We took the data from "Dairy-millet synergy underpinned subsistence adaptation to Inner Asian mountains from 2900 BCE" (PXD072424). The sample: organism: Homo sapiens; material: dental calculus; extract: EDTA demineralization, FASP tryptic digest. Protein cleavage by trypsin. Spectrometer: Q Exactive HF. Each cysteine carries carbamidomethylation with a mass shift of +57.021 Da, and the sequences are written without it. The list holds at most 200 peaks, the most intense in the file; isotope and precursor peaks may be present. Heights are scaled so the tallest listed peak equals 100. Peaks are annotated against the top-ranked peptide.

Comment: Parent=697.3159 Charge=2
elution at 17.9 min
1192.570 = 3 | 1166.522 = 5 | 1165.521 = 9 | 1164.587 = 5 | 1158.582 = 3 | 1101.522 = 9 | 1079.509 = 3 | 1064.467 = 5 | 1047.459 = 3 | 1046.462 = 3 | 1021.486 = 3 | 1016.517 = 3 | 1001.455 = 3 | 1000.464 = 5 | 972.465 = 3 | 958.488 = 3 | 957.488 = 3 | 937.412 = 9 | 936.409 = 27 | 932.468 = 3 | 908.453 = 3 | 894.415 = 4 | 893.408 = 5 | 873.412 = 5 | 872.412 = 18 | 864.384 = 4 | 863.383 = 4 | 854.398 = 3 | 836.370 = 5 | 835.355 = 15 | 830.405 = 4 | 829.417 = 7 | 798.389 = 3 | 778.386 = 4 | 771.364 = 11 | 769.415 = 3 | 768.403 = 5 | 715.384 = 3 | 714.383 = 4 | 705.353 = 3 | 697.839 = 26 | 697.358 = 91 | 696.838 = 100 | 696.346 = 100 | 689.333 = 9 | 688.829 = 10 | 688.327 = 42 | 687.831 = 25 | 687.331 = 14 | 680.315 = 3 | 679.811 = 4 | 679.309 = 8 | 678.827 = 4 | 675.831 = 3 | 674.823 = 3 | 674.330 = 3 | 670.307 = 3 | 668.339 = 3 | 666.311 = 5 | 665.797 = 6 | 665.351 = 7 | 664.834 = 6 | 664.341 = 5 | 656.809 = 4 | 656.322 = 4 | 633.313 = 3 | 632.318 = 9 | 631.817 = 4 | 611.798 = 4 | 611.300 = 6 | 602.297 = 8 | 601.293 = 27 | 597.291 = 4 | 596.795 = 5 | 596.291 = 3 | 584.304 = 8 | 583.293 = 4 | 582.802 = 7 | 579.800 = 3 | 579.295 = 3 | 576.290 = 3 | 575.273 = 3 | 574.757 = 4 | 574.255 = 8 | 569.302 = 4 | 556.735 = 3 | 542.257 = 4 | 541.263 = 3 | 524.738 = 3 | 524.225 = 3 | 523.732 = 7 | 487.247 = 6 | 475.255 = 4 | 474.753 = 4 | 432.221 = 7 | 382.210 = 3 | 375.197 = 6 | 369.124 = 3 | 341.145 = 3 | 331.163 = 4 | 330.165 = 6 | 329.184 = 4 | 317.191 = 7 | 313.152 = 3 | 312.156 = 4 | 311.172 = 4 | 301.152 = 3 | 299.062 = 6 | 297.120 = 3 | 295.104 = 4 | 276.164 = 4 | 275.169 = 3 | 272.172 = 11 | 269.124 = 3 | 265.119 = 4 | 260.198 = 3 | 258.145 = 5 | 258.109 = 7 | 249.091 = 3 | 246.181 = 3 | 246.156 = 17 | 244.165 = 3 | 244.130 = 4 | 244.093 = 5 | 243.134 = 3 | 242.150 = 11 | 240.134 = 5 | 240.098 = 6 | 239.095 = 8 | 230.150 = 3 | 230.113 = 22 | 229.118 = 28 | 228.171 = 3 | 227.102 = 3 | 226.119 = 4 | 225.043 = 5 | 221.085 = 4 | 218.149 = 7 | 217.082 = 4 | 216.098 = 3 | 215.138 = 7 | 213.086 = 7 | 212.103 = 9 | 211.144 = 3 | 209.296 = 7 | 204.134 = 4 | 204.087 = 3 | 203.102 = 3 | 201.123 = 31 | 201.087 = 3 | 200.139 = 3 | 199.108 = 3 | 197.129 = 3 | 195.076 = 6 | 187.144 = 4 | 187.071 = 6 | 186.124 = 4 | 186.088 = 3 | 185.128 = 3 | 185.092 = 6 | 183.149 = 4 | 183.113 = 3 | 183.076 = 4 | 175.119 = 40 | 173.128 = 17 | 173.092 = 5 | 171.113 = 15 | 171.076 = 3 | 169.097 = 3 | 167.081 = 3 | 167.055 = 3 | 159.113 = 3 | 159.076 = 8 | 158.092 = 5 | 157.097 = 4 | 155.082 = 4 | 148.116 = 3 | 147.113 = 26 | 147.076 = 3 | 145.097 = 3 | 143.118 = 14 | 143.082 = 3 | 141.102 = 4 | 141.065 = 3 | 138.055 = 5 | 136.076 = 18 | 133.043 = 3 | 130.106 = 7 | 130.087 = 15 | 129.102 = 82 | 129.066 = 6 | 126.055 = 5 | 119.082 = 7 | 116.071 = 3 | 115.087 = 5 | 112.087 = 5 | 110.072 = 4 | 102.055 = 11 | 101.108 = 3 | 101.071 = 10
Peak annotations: 175.119: y1 +R; 246.156: y2 +A; 375.197: y3 +E; 601.293: y5 +PE; 688.327: y6 +S; 835.355: y7 +M(ox); 936.409: y8 +T; 1064.467: y9 +Q; 1165.521: y10 +T; 229.118: b2 +VE; 330.165: b3 +T; 158.092: y1-NH3; 670.307: y6-H2O; 771.364: y7-CH4SO; 872.412: y8-CH4SO; 1000.464: y9-CH4SO; 1046.462: y9-H2O; 523.732: y9-H2O++; 524.225: y9-NH3++; 1101.522: y10-CH4SO; 574.255: y10-H2O++; 312.156: b3-H2O; 541.263: b5-H2O; 201.123: a2; 313.152: internal-TQT-H2O; 331.163: internal-TQT; 101.071: Imm-Q; 102.055: Imm-E; 112.087: Imm-R-NH3; 574.757: y10-H2O++ iso1; 602.297: y5 iso1; 689.333: y6 iso1; 873.412: y8-CH4SO iso1; 937.412: y8 iso1; 1047.459: y9-H2O iso1; 1166.522: y10 iso1
Possible peptides: {"VETQTM(ox)SPEEAR": "secure"}
Mods: oxidation on M6
Elemental formula: C55H92N16O24S
Order not shown by the fragments: V1-E2, P8-E9